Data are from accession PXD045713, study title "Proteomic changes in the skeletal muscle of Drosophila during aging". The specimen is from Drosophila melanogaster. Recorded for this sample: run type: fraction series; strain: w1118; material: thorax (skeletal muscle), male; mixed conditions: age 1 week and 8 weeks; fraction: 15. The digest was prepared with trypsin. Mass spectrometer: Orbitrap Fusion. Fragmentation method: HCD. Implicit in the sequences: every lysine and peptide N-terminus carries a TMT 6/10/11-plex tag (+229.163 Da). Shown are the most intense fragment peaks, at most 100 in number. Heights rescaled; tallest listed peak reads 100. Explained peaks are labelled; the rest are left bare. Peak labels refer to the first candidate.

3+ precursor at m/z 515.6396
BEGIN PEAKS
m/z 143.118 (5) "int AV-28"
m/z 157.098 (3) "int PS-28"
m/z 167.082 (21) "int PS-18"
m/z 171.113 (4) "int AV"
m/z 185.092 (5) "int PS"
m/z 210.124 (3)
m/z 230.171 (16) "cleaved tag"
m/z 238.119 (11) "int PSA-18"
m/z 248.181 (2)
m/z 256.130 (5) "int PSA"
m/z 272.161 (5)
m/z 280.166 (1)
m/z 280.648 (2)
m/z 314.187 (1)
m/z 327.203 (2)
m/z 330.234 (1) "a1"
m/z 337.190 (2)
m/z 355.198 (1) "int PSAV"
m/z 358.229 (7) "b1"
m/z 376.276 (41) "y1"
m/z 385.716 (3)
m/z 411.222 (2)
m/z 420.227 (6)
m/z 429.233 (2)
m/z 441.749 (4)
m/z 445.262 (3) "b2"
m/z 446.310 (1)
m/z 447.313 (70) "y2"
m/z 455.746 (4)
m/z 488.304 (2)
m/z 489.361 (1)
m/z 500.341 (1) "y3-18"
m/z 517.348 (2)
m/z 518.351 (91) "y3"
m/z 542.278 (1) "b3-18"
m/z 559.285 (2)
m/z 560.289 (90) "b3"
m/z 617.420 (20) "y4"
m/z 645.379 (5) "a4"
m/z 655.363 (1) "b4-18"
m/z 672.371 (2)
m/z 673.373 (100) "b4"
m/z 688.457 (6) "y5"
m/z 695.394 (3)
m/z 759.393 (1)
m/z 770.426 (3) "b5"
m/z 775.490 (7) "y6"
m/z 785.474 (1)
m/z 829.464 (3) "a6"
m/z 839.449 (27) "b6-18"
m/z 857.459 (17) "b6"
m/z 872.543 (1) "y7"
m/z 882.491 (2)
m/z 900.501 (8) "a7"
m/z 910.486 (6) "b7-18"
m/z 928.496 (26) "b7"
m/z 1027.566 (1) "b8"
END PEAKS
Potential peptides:
1) QSDLPSAVAAK (99%)
Theoretical neutral mass: 1543.8976 Da | Precursor mass error: -0.4 ppm | Matched intensity: 92% | Source protein: Ryanodine receptor (RyR, Q24498) | Taxon: Drosophila melanogaster | Observed mass: 1543.897 Da